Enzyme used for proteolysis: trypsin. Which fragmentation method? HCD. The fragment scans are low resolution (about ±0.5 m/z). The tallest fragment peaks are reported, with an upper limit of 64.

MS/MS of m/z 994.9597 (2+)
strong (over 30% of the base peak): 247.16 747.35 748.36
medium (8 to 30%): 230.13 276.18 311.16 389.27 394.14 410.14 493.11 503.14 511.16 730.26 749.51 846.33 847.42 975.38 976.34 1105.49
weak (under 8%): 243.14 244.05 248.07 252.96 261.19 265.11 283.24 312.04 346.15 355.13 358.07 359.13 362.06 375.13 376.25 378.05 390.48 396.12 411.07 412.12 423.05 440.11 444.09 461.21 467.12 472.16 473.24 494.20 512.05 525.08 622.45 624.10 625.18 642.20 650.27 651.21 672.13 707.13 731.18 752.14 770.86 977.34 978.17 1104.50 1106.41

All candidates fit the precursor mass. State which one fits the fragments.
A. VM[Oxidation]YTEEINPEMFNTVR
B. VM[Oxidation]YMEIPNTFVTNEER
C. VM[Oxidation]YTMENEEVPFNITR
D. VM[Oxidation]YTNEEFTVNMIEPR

C fits best.

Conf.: firm
Marked peaks: y6 (747.35); b2 (247.16); y7 (846.33); y2 (276.18); b4-H2O (493.11); y8 (975.38); b3 (410.14); y3 (389.27); y4 (503.14); b4 (511.16); y6-NH3 (730.26); y9 (1104.50); y6-NH3 13C (731.18); b4-H2O 13C (494.20); b3 13C (411.07); y5 (650.27); b5-H2O (624.10); b4 13C (512.05); b5 (642.20)